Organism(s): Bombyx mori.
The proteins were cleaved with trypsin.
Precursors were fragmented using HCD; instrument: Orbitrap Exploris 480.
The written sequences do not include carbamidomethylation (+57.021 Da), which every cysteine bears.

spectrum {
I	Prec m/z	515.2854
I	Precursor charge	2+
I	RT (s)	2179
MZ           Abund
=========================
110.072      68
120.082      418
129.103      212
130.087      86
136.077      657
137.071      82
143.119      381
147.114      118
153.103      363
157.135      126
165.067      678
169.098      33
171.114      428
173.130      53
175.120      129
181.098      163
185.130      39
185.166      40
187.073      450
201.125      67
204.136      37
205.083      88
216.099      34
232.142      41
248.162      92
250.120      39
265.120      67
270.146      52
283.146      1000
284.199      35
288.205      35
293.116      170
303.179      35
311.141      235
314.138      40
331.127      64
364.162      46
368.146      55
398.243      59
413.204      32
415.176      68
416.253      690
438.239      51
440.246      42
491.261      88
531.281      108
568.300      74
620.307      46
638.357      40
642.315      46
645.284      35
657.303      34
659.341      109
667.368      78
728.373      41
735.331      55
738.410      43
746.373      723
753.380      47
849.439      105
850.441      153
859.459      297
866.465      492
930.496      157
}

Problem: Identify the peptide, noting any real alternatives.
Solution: VAISQDPATK (confidence 99%)

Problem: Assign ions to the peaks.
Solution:
746.373  y7
416.253  y4
171.114  b2
143.119  a2
153.103  b2-H2O
859.459  y8
129.103  y1-H2O
930.496  y9
147.114  y1
659.341  y6
531.281  y5
248.162  y2
130.087  y1-NH3
331.127  internal SQD
398.243  y4-H2O
270.146  internal PAT
642.315  y6-NH3
284.199  b3

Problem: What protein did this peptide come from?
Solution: Vitellogenin (VG, Q27309), residues 1062 to 1071 (not unique: other genes encoding it, 1).

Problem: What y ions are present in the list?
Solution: y1, y2, y4, y5, y6, y7, y8 and y9.